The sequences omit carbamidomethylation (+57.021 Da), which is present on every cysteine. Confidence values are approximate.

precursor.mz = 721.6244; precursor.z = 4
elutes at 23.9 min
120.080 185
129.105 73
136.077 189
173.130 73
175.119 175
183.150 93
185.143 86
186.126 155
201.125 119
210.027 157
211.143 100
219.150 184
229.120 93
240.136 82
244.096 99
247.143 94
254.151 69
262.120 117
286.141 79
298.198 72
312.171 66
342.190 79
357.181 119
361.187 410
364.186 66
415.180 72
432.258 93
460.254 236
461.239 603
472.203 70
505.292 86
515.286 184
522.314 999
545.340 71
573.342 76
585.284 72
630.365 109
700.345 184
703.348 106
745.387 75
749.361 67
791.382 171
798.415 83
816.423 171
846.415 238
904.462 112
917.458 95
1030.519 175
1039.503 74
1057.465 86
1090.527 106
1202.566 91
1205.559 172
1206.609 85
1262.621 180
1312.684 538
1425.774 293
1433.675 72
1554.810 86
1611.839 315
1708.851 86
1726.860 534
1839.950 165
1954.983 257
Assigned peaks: y1 +R 175.119; y4 +PIH 522.314; y8 2+ 515.286; y11 +PAD 1312.684; y12 +L 1425.774; y13 +E 1554.810; y14 +G 1611.839; y15 +D 1726.860; y16 +L 1839.950; y17 +D 1954.983; b2 +VF 247.143; b3 +N 361.187; b4 +V 460.254; b5 +L 573.342; b6 +G 630.365; b7 +D 745.387; b8 +A 816.423; y4-NH3 505.292; y15-H2O 1708.851; b8-H2O 798.415; a2 219.150; a4 432.258; int(LP-CO) 183.150; int(ID-CO) 201.125; int(LP) 211.143; int(ID) 229.120; int(FN) 262.120; int(LGD) 286.141; int(DAID) 415.180; imm(F) 120.080
Top candidate: VFNVLGDAIDLDGELPADVHRDPIHR
Est. probability: 0.99
Alternatives: none found
Elemental formula: C127H199N37O40 | Explained intensity: 59% | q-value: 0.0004 | Order taken from the database: V1-F2, P16-D18, V19-D22, P23-H25

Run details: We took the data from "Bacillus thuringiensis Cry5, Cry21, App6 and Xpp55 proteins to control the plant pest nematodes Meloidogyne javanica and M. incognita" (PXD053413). The sample was taken from Bacillus thuringiensis. Protease used: trypsin. Mass spectrometer used: TripleTOF 6600.